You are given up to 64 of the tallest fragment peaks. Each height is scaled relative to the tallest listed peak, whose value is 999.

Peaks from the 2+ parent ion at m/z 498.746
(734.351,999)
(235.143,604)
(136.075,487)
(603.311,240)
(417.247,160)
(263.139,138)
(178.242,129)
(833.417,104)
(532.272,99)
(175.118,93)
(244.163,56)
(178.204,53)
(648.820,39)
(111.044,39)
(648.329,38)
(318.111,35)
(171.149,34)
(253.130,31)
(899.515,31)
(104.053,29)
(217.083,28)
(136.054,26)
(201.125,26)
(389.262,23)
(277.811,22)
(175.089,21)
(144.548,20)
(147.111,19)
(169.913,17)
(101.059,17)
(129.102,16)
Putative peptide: YVMADLER (0.99)
Calculated mass: 995.4746 Da | Matched intensity: 81% | From protein: Uncharacterized protein (I4F81_008859, A0ACC3C881) | Order taken from the database: L6-E7
Peak identities:
y1	175.118
y3	417.247
y4	532.272
y5	603.311
y6	734.351
y7	833.417
b2	263.139
a2	235.143
internal MAD	318.111
imm(M)	104.053
imm(Y)	136.075

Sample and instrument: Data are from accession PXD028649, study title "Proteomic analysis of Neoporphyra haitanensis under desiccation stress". This sample is of Pyropia haitanensis origin. Peptides were produced with trypsin as the protease. MS/MS on Orbitrap Fusion Lumos, fragmentation by HCD.